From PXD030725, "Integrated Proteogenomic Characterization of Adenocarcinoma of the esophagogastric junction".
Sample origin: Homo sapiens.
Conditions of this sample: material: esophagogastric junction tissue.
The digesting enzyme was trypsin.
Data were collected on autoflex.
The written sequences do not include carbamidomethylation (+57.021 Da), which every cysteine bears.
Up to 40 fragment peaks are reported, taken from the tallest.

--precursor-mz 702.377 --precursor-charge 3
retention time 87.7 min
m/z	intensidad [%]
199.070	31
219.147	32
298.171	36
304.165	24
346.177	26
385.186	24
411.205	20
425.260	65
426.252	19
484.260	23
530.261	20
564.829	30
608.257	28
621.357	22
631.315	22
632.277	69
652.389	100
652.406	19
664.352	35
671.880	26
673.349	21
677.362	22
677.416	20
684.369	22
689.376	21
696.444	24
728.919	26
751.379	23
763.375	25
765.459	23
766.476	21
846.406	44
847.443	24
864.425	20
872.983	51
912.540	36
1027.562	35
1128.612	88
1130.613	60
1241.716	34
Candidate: QSFVGMLTITDFINILHR
Reliability: high, 90%
Alternatives: none
Molecular formula: C96H153N25O26S | Bond coverage: 8 of 17
Fragment annotation:
b2-NH3 199.070
int FVG 304.165
int MLT 346.177
y3 425.260
y10 2+ 621.357
b6-H2O 632.277
y5 652.389
y11 2+ 671.880
b7 763.375
y6 765.459
b8-H2O 846.406
b8 864.425
y7 912.540
y8 1027.562
y9 1128.612
y10 1241.716